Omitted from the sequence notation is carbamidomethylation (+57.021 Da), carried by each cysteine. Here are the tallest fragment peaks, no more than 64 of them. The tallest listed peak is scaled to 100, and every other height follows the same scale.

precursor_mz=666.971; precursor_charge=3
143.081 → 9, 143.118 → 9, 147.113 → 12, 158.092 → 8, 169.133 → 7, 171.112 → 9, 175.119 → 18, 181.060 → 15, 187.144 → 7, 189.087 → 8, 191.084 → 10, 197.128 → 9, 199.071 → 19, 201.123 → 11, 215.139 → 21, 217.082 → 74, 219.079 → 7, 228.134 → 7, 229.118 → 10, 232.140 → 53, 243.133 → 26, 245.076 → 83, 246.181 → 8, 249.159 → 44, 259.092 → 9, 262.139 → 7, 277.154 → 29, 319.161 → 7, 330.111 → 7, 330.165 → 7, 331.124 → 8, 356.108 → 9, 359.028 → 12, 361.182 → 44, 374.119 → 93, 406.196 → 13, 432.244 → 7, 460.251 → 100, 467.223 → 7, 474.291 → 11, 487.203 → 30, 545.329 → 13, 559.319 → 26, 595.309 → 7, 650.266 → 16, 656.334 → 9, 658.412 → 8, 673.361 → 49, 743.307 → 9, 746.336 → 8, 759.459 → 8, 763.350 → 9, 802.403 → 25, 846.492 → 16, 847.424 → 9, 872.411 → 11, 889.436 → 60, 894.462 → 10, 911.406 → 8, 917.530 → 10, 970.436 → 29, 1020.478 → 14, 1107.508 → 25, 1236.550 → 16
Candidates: {"DEEIYLESMSENVVEGR": "secure, 99%"}
Mods: none
Calculated monoisotopic mass: 1997.8888 Da
Matched intensity: 76%
Bonds covered: 15 of 16
Protein's organism: Acetivibrio thermocellus
Observed mass: 1997.891 Da
Order not fixed by the main ion series: D1-E2
Interpreted peaks: 158.092 (y1-NH3+) | 175.119 (y1+) | 191.084 (internal SM-CO) | 201.123 (internal VE-CO) | 215.139 (internal EI-CO) | 217.082 (a2+) | 219.079 (internal SM) | 229.118 (internal VE) | 232.140 (y2+) | 243.133 (internal EI) | 245.076 (b2+) | 249.159 (internal IY-CO) | 259.092 (internal EE) | 277.154 (internal IY) | 330.165 (internal LES) | 331.124 (internal SEN) | 356.108 (b3-H2O+) | 361.182 (y3+) | 374.119 (b3+) | 406.196 (internal EIY) | 460.251 (y4+) | 487.203 (b4+) | 559.319 (y5+) | 650.266 (b5+) | 656.334 (y6-NH3+) | 673.361 (y6+) | 763.350 (b6+) | 802.403 (y7+) | 872.411 (y8-NH3+) | 889.436 (y8+) | 1020.478 (y9+) | 1107.508 (y10+) | 1236.550 (y11+)

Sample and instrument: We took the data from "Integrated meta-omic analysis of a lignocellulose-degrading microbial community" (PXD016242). Recorded for this sample: organism: SEM1b microbial consortium (Ruminiclostridium thermocellum, Coprothermobacter proteolyticus, Methanothermobacter thermautotrophicus and others); material: cells from culture; medium: spruce cellulose medium; time: 18 h. Protein cleavage by trypsin. Recorded with HCD fragmentation (instrument: Q Exactive).